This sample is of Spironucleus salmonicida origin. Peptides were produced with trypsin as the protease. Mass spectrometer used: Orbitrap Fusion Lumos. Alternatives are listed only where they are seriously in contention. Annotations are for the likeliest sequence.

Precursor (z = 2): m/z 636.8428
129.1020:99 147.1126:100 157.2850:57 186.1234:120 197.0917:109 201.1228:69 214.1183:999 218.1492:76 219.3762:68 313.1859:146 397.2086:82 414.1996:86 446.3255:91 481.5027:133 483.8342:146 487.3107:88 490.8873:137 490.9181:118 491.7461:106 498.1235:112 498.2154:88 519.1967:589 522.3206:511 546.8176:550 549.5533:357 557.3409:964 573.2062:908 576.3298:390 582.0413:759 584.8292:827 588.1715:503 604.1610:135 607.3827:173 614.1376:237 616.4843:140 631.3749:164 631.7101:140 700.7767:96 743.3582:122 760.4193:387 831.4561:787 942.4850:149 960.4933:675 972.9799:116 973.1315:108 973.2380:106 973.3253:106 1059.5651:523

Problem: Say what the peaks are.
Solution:
ion	m/z
y1+ +K	147.1126
y2+ +A	218.1492
y6+	631.3749
y7+ +E	760.4193
y8+ +A	831.4561
y9+ +E	960.4933
y10+ +V	1059.5651
b2+ +VN	214.1183
b3+ +V	313.1859
y1-H2O+	129.1020
y2-NH3+	201.1228
y9-H2O+	942.4850
b2-NH3+	197.0917
a2+	186.1234
int(NVEA)	414.1996

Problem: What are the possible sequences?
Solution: VNVEAEGKEVAK
Probability correct: 99%

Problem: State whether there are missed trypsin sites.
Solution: Yes, 1; the enzyme did not cut after K8.

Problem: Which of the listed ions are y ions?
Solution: y1, y2, y6, y7, y8, y9 and y10.